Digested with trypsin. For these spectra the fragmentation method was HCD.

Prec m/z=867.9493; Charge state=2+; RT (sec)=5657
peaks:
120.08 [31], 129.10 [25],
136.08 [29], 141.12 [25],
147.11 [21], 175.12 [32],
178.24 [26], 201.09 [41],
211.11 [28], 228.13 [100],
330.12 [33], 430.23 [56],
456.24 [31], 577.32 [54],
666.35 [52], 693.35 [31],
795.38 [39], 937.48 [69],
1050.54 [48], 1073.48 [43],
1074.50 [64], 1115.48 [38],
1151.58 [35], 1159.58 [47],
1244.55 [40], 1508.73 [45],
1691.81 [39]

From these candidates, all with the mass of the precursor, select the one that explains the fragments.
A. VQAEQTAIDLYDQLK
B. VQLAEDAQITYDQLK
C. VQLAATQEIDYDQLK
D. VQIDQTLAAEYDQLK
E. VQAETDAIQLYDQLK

Answer D: VQIDQTLAAEYDQLK. Matched b and y ions stand at 3 for A, 3 for B, 4 for C, 8 for D and 3 for E.

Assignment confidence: near certain
Fragment annotation:
* 147.11 = y1+
* 666.35 = y5+
* 795.38 = y6+
* 937.48 = y8+
* 1050.54 = y9+
* 1151.58 = y10+
* 228.13 = b2+
* 456.24 = b4+
* 129.10 = y1-H2O+
* 211.11 = b2-NH3+
* 201.09 = int AE
* 136.08 = imm(Y)